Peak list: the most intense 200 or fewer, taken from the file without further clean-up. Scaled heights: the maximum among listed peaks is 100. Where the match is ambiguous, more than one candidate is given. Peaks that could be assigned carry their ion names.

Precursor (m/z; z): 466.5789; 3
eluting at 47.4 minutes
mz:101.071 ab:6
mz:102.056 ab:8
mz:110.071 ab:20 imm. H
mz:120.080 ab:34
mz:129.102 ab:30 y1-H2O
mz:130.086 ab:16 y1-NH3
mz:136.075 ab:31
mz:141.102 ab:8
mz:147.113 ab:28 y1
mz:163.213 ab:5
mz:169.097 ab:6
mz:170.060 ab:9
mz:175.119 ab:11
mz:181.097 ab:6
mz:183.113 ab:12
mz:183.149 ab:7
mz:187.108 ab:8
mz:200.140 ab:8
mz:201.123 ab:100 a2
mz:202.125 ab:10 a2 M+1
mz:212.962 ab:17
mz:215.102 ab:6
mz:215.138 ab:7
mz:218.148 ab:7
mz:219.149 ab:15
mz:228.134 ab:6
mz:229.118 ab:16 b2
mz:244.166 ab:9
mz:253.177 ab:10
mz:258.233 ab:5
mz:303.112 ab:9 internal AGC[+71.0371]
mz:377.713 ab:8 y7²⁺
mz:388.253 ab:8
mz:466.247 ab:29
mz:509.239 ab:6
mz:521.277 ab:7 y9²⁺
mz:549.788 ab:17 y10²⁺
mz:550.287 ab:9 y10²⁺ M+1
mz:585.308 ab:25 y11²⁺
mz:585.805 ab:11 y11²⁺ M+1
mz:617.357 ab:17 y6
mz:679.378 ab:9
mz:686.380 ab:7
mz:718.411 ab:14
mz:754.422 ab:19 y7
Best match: DLAGC[+71.0371]IHGLSNVK - 99%
Mods: propionamide on C5 | Calculated mass: 1396.7133 Da | Precursor mass error: +1.1 ppm | Bond coverage: 6 of 12 | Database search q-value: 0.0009 | Source protein: Isocitrate dehydrogenase [NADP], mitochondrial (IDH2, Q04467) | Species: Bos taurus | Observed mass: 1396.715 Da

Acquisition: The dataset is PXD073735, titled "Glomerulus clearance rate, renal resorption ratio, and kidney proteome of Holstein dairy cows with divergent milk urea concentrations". Sample source (organism): Bos taurus. Conditions of this sample: strain: German Holstein; material: kidney cortex and medulla; medium: total mixed ration, 15% crude protein. The peptides come from proteins digested with trypsin. Data were collected on Q Exactive HF.